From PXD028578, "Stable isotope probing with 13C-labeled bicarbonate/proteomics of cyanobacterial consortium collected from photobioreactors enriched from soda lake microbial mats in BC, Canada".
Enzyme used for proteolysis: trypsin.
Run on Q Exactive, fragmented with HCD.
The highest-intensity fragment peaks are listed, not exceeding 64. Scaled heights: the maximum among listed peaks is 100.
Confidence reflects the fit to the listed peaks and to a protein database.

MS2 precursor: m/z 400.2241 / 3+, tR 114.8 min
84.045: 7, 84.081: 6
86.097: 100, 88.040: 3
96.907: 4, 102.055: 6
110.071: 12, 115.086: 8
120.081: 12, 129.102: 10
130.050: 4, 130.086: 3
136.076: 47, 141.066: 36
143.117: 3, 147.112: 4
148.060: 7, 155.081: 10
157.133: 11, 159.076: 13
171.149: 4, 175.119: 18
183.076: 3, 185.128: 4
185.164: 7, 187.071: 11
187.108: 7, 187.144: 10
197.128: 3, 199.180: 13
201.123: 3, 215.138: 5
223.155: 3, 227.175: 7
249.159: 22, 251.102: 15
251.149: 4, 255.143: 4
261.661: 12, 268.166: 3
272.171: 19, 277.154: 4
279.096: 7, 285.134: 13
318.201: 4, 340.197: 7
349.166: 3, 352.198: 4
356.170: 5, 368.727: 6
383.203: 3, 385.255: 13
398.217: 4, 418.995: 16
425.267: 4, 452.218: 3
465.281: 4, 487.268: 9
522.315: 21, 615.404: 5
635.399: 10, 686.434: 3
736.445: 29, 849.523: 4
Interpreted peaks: y1 (175.119), y2 (272.171), y3 (385.255), y4 (522.315), y4(2+) (261.661), y5 (635.399), y5(2+) (318.201), y6 (736.445), y6(2+) (368.727), y7 (849.523), y7(2+) (425.267), b2 (187.071), y2-NH3 (255.143), a2 (159.076), IT-CO internal (187.144), IT-H2O internal (197.128), IT internal (215.138), LH-CO internal (223.155), YI-CO internal (249.159), DY-CO internal (251.102), LH internal (251.149), YI internal (277.154), DY internal (279.096), TLH internal (352.198), ITLH internal (465.281), Imm-L/I (86.097), Imm-D (88.040), Imm-H (110.071), Imm-Y (136.076)
Best hit: ADYITLHIPR (99%)
Formula: C55H87N15O15
Calculated monoisotopic mass: 1197.6506 Da
Backbone bonds with an ion: 8 of 9
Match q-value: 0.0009
Stretches of unproven order: A1-D2